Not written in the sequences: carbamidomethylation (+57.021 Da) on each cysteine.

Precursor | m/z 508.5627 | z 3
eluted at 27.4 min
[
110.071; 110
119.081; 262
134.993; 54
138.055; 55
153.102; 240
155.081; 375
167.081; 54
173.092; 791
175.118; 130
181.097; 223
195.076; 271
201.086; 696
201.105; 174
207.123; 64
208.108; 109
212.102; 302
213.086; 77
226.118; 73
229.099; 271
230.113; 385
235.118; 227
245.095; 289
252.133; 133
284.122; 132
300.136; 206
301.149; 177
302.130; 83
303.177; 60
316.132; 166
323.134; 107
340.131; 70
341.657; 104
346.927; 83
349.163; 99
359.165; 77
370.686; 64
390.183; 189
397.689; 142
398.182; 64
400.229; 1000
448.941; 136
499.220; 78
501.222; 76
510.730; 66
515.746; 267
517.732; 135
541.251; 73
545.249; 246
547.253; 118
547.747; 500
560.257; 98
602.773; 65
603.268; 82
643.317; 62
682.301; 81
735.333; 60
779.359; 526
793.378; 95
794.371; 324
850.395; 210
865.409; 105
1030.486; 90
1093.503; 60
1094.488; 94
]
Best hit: AETQ[Deamidated]PMAPHCPAGR
ID confidence: about even
Close rivals: AETQPMAPHCPAGR as its M+1 isotope [about even]
Source protein: tRNA (adenine(37)-N6)-methyltransferase (TRMO, Q9BU70) | Residues: 303-316 | Taxon: Homo sapiens | Observed mass: 1522.666 Da
Fragment ions (first sequence): {"y1": 175.118, "y3": 303.177, "y4": 400.229, "y5": 560.257, "y6 2+": 349.163, "y7": 794.371, "y7 2+": 397.689, "y8": 865.409, "y10": 1093.503, "y10 2+": 547.253, "b2": 201.086, "b3-H2O": 284.122, "a2": 173.092, "internal PAG": 226.118, "internal PMA": 300.136, "imm(H)": 110.071}

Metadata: The sample was sourced from Homo sapiens. Proteins were proteolysed with trypsin. The experiment used HCD for fragmentation.